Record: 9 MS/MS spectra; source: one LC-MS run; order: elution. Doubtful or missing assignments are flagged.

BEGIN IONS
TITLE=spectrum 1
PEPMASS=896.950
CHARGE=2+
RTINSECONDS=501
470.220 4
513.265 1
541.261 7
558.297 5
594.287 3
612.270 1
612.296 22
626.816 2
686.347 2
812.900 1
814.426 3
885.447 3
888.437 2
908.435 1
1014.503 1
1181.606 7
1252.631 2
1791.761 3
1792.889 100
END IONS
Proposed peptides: unknown

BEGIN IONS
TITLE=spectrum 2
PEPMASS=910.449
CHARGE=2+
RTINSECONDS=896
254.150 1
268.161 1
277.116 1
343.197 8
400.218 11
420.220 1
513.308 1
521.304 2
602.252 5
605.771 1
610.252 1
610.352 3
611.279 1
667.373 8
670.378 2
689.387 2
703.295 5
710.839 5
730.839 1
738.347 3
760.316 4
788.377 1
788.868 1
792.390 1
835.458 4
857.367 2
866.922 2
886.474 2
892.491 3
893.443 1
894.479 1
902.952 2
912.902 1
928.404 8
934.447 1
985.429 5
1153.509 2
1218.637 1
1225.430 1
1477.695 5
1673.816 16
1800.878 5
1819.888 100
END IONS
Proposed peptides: unknown

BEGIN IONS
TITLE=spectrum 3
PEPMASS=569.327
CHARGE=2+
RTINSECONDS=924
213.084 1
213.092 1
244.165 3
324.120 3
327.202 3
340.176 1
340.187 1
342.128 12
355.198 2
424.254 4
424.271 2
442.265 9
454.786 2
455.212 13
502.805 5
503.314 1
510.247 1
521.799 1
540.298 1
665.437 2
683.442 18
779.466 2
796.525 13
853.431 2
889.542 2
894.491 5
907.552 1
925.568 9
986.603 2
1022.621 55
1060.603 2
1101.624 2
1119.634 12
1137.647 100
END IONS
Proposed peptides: unassigned

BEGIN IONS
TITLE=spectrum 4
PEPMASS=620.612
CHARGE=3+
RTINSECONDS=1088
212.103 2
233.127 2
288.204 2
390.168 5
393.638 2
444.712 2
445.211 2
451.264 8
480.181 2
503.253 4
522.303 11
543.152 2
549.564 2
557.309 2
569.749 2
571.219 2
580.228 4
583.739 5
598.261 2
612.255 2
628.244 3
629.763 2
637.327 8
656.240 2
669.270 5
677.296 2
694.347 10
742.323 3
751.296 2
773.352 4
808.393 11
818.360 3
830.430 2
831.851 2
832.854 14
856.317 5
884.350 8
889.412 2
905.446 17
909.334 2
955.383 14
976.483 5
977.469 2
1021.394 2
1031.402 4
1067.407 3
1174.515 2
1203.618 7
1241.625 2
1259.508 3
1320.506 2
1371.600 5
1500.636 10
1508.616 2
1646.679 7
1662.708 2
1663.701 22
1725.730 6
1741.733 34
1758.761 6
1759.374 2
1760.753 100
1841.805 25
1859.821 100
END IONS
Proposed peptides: unidentified

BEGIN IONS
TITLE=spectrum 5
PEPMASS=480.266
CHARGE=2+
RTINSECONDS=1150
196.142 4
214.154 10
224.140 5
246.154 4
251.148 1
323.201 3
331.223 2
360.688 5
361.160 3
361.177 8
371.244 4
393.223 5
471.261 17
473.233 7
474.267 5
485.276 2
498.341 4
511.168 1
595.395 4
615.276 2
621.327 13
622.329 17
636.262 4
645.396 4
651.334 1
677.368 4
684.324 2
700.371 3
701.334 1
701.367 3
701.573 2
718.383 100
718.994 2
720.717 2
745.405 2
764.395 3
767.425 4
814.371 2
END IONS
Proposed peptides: {"QLPFLDAR": "very likely"}
Fragment ions: {"y2": 246.154, "y3": 361.177, "y4": 474.267, "y5": 621.327, "y6": 718.383, "y6-H2O": 700.371, "y6-NH3": 701.367, "b2-H2O": 224.140, "a2": 214.154, "precursor-H2O^2+": 471.261, "internal PFLD": 473.233}

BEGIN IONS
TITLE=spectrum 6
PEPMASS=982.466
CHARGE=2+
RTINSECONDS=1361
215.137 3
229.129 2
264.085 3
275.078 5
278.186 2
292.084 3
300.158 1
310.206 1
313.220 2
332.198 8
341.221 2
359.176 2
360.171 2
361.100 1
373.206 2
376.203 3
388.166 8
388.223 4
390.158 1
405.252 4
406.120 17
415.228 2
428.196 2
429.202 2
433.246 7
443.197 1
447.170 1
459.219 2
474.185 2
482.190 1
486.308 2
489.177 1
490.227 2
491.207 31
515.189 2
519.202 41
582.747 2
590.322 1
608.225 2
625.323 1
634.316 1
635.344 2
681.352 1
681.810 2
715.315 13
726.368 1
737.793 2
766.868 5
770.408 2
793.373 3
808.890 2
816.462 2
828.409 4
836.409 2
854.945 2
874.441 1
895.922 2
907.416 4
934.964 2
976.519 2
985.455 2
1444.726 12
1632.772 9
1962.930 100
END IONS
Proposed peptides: unknown

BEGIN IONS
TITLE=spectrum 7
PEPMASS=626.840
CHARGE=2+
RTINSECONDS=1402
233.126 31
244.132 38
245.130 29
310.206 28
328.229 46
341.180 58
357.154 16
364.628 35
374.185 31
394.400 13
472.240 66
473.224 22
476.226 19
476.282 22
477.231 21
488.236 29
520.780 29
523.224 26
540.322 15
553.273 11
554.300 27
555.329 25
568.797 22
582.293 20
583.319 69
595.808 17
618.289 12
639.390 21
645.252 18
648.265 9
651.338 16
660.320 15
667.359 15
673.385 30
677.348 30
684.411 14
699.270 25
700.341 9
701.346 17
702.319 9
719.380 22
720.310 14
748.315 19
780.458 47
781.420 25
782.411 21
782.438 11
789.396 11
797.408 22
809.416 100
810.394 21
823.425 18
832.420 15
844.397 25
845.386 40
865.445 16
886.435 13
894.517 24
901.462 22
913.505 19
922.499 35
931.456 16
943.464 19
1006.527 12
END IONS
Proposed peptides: unidentified

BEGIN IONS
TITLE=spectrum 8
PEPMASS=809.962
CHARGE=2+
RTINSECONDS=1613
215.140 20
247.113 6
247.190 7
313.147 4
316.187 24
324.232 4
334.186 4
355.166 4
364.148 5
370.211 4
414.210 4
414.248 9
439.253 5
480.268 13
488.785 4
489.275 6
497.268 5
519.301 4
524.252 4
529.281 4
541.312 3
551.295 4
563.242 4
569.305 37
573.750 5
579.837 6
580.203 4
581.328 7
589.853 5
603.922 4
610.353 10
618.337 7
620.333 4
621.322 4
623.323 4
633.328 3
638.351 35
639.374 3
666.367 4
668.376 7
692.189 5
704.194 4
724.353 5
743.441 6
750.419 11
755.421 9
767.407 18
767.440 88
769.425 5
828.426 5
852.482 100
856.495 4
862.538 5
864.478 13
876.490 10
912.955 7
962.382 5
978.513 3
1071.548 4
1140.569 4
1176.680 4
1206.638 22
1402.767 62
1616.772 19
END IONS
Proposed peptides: unidentified

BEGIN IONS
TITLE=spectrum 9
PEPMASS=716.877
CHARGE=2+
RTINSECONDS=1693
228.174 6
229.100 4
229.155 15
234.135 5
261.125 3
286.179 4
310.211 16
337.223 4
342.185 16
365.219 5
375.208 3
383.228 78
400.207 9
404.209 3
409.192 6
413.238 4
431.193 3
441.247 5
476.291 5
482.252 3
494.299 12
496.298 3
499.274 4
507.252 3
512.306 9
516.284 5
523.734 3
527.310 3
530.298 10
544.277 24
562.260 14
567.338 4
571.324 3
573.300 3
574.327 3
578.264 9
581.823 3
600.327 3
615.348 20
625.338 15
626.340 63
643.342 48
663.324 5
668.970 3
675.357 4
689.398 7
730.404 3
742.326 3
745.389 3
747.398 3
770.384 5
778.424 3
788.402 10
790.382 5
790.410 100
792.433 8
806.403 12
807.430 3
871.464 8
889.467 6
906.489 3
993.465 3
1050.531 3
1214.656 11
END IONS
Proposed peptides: no confident match

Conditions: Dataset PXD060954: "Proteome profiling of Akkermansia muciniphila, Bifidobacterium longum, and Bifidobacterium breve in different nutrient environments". The sample derives from Akkermansia muciniphila ATCC BAA-835. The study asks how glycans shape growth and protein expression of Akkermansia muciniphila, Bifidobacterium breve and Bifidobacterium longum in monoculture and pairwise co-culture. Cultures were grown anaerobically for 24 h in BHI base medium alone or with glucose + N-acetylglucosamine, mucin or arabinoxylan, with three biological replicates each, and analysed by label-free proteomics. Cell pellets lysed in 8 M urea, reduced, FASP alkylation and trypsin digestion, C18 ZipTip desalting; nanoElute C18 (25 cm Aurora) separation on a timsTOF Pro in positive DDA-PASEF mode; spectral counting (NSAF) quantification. Recorded for this sample: strain: ATCC BAA-835; treatment: monoculture; medium: BHI base medium; material: cell pellet; time: 24 h. The protease here was trypsin. The instrument was timsTOF Pro.